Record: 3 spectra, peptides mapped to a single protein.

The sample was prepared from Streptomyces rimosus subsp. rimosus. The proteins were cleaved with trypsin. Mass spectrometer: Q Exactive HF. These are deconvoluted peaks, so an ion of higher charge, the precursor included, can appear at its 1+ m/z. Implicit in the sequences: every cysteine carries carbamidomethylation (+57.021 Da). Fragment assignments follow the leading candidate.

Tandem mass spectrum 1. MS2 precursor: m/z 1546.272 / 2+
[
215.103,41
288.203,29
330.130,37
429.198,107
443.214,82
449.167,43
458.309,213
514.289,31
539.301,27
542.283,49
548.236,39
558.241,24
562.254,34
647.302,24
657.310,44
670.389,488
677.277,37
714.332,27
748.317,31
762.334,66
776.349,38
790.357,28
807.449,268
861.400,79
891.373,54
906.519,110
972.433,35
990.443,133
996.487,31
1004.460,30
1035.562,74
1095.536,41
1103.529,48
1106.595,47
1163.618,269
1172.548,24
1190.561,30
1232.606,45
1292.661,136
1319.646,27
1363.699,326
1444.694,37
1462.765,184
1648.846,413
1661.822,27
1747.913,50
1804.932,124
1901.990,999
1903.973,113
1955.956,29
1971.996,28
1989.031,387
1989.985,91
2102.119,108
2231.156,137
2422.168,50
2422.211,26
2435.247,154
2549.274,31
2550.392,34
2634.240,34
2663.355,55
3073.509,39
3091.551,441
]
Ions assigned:
y2: 288.203
y4: 458.309
y6: 670.389
y7: 807.449
y8: 906.519
y9: 1035.562
y10: 1106.595
y11: 1163.618
y12: 1292.661
y13: 1363.699
y14: 1462.765
y15: 1648.846
y16: 1747.913
y17: 1804.932
y18: 1901.990
y19: 1989.031
y20: 2102.119
y21: 2231.156
y23: 2435.247
y25: 2663.355
b2: 215.103
b4: 429.198
b5: 542.283
b6: 657.310
b7: 714.332
b8: 861.400
b9: 990.443
b10: 1103.529
b11: 1190.561
b23: 2422.168
b25: 2634.240
y19-17: 1971.996
b9-18: 972.433
b11-18: 1172.548
a5: 514.289
precursor: 3091.551
int DVD: 330.130
int DVDI: 443.214
int DGFE: 449.167
int PGVWV: 539.301
Best match: VDVDIDGFEISPGVWVAEGAEVHPDAVLR
Conf.: 0.99
Could also be: none

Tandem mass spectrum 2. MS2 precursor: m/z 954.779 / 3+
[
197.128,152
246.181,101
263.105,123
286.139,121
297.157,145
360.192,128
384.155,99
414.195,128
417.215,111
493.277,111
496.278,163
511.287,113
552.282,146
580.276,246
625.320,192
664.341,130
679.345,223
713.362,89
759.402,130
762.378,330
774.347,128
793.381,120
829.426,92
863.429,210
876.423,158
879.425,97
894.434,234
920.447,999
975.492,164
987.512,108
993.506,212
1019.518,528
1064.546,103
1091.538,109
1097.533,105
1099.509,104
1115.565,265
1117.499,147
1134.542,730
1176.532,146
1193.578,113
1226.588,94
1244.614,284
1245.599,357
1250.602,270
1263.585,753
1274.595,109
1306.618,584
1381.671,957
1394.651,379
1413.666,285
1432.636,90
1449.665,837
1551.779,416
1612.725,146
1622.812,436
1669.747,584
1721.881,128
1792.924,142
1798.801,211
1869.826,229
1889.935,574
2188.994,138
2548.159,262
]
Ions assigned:
y2: 246.181
y4: 496.278
y5: 625.320
y6: 762.378
y7: 863.429
y8: 920.447
y9: 1019.518
y10: 1134.542
y11: 1263.585
y12: 1449.665
y13: 1612.725
y14: 1669.747
y15: 1798.801
y16: 1869.826
y19: 2188.994
y20(2+): 1176.532
y22: 2548.159
y22(2+): 1274.595
b5: 511.287
b8: 894.434
b9: 993.506
b10: 1064.546
b11: 1193.578
b12: 1250.602
b13: 1413.666
y12-17: 1432.636
b3-18: 297.157
b5-18: 493.277
b7-18: 713.362
b8-18: 876.423
b9-18: 975.492
int PV: 197.128
int PVY: 360.192
int YGY: 384.155
int PVYG: 417.215
int PVYGY: 580.276
int PVYGYV: 679.345
Best match: EGKPVYGYVAEGYWEDVGTHESYVK
Conf.: 0.99
Could also be: none

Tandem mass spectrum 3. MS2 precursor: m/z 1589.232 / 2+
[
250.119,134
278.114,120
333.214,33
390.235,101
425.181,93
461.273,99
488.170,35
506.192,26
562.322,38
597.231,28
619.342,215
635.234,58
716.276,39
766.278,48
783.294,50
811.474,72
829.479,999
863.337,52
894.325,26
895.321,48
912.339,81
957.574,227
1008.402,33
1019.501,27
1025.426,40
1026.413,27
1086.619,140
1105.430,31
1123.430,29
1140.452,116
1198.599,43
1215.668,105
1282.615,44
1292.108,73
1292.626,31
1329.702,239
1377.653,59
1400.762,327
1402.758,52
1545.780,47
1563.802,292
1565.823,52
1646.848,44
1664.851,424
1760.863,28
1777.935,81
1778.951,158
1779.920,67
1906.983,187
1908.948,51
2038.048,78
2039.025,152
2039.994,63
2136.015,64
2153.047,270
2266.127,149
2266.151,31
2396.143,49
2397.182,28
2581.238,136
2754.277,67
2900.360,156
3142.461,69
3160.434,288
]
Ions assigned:
y3: 333.214
y4: 390.235
y5: 461.273
y6: 562.322
y7: 619.342
y9: 829.479
y10: 957.574
y11: 1086.619
y12: 1215.668
y13: 1329.702
y15: 1563.802
y16: 1664.851
y17: 1777.935
y18: 1906.983
y20: 2153.047
y21: 2266.127
y24: 2581.238
y27: 2900.360
b2: 278.114
b3: 425.181
b5: 597.231
b7: 783.294
b8: 912.339
b9: 1025.426
b10: 1140.452
y9-18: 811.474
y15-18: 1545.780
y16-18: 1646.848
y20-17: 2136.015
y24-17(2+): 1282.615
b8-18: 894.325
b9-17: 1008.402
b10-17: 1123.430
a2: 250.119
y17 M+1: 1778.951
Best match: NYFGDGEELDMELTYANEEKPLGTAGSVK
Conf.: 0.99
Could also be: none

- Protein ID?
  D-glycero-alpha-D-manno-heptose 1-phosphate guanylyltransferase (hddC2, A0ABY3ZGF4).

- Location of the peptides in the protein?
  NYFGDGEELDMELTYANEEKPLGTAGSVK (62-90), EGKPVYGYVAEGYWEDVGTHESYVK (203-227), VDVDIDGFEISPGVWVAEGAEVHPDAVLR (237-265).

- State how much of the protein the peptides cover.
  83 of 831 residues covered (10%).